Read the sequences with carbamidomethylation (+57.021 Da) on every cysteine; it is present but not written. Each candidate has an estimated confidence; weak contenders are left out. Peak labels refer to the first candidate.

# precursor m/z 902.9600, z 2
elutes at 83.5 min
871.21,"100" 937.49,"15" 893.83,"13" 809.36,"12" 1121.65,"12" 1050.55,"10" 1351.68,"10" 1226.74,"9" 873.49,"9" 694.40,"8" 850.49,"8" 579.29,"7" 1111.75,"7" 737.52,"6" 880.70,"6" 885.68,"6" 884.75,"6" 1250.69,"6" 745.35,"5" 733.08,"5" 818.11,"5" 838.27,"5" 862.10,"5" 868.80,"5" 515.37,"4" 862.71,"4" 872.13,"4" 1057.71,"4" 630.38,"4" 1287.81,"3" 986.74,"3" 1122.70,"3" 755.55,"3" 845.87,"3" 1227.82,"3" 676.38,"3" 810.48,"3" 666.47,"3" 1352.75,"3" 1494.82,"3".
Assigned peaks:
| m/z | ion |
|---|---|
| 579.29 | y4 |
| 694.40 | y5 +D |
| 809.36 | y6 +D |
| 937.49 | y7 +K |
| 1050.55 | y8 +I |
| 1121.65 | y9 +A |
| 1250.69 | y10 +E |
| 1351.68 | y11 +T |
| 733.08 | y12^2 +L |
| 818.11 | y14^2 +GL |
| 755.55 | b8 |
| 1111.75 | b11 +IKD |
| 1226.74 | b12 +D |
| 666.47 | b7-H2O |
| 737.52 | b8-H2O |
| 850.49 | b9-H2O |
| 893.83 | p-H2O^2 |
| 810.48 | y6 13C |
| 1122.70 | y9 13C |
| 1227.82 | b12 13C |
| 1352.75 | y11 13C |
Rank 1: GLGLLTEAIKDDQM(ox)ER
Estimated confidence: confident, 99%
Precursor mass error: +1.0 ppm
Order not shown by the fragments: G1-L2, G3-L4, Q13-R16

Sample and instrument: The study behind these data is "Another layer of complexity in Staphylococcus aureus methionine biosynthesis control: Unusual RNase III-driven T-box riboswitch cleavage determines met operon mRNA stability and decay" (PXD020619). Taxonomy: Staphylococcus aureus subsp. aureus str. Newman. The sample: strain: Newman; material: cells; medium: chemically defined medium without methionine; treatment: methionine addition after methionine deprivation; dose: 10 mM methionine; time: 60 min after methionine addition; method: Orbitrap Elite, label-free. Digestion: trypsin. The technique used to fragment the peptides was CID. MS2 resolution: low (0.5 m/z tolerance).